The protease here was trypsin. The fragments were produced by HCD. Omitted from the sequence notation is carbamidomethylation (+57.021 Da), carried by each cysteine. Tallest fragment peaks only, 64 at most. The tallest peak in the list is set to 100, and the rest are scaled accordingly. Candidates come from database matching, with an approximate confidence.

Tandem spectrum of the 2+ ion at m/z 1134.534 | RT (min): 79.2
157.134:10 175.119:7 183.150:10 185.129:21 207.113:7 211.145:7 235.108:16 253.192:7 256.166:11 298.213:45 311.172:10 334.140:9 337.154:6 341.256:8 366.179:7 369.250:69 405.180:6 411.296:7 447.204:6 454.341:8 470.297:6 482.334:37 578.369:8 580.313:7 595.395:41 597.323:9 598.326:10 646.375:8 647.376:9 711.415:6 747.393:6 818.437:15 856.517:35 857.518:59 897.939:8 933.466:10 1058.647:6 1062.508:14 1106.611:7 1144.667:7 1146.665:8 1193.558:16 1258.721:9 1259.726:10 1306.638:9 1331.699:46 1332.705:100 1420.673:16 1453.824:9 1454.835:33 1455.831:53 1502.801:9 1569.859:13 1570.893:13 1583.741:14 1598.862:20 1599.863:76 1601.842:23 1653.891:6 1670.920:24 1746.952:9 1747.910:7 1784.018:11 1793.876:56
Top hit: GTGCVPLYNLMEDAATAEISR (90%)
Modified residues: only the fixed ones
Formula: C95H154N26O34S2
Monoisotopic mass: 2267.0562 Da
Matched intensity: 14%
Neutral mass: 2267.053 Da
Identified fragments: y1 175.119, y7 747.393, y8 818.437, y9 933.466, y10 1062.508, y11 1193.558, y12 1306.638, y13 1420.673, y14 1583.741, y16 1793.876